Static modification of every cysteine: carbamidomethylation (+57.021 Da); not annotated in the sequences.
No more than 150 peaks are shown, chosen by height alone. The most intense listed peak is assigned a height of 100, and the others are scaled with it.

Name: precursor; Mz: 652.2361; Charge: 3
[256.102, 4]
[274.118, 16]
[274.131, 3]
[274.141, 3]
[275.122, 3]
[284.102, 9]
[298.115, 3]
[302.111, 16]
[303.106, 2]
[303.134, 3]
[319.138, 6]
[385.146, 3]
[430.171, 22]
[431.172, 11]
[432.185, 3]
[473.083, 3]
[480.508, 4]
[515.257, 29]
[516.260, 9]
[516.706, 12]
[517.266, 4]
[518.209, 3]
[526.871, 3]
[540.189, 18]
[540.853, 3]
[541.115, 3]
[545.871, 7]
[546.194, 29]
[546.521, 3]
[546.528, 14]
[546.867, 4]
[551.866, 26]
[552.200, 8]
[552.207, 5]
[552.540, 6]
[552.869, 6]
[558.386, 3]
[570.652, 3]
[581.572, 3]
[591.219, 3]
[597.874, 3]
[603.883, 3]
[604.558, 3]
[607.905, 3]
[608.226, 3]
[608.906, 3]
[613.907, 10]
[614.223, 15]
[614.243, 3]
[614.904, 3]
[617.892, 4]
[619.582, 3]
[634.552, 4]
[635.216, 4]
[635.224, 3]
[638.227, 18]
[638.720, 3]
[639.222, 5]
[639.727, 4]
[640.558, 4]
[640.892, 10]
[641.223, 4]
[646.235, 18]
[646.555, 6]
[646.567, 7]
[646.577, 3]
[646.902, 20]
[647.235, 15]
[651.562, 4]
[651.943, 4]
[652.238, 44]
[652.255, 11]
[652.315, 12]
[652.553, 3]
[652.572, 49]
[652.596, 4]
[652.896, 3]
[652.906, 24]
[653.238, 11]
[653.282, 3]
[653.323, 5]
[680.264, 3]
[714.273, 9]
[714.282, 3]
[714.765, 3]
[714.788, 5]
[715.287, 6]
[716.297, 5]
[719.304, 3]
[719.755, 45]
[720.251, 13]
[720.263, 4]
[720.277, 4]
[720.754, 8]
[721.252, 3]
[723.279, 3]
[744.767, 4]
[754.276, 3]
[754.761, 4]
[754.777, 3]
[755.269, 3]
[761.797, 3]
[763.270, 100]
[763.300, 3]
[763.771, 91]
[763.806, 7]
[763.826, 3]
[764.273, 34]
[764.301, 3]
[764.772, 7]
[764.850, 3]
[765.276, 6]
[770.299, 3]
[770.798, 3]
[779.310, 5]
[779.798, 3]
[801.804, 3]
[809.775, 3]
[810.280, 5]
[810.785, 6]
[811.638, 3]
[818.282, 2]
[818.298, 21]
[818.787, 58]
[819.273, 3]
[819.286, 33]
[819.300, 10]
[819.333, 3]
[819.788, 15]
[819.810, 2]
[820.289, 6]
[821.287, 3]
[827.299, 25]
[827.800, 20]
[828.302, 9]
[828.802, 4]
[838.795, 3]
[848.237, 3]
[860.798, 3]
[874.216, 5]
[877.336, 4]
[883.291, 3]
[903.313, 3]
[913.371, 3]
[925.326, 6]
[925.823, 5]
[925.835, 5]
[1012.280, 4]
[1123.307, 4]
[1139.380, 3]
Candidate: DWQSYY[+79.9663]Y[+79.9663]HHPQDR
Confidence: 98%
Calculated monoisotopic mass: 1953.6873 Da
Intensity explained: 56%
Bonds covered: 6 of 12
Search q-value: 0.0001
Protein: Heterogeneous nuclear ribonucleoprotein U-like protein 2 (HNRNPUL2, Q1KMD3)
Protein's organism: Homo sapiens
Observed mass: 1953.686 Da
Fragment annotation: 763.270 (y10++) | 763.771 (y10++ M+1) | 818.787 (y11-NH3++) | 719.755 (y9++) | 652.238 (p+++) | 764.273 (y10++ M+2) | 819.286 (y11-NH3++ M+1) | 515.257 (y4+) | 551.866 (y11+++) | 827.299 (y11++) | 430.171 (b3+) | 818.298 (y11-H2O++) | 827.800 (y11++ M+1) | 646.235 (p-H2O+++) | 638.227 (y8++) | 302.111 (b2+) | 274.118 (a2+) | 819.788 (y11-NH3++ M+2) | 720.251 (y9++ M+1) | 516.706 (y7++) | 431.172 (b3+ M+1) | 516.260 (y4+ M+1) | 828.302 (y11++ M+2) | 284.102 (b2-H2O+) | 552.200 (y11+++ M+1) | 720.754 (y9++ M+2) | 646.567 (p-H2O+++ M+1) | 764.772 (y10++ M+3) | 646.555 (p-NH3+++) | 820.289 (y11-NH3++ M+3) | 754.761 (y10-NH3++) | 828.802 (y11++ M+3) | 517.266 (y4+ M+2) | 720.263 (y9++ M+1) | 754.276 (y10-H2O++) | 275.122 (a2+ M+1) | 619.582 (p-H3PO4+++) | 754.777 (y10-H2O++ M+1) | 755.269 (y10-NH3++ M+1) | 680.264 (b5+) | 721.252 (y9++ M+3)

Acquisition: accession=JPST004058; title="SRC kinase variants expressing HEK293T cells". Sample: Homo sapiens. Sample details: strain: HEK293T; material: cell lysate; extract: TiO2 phosphopeptide enrichment. Enzyme: trypsin.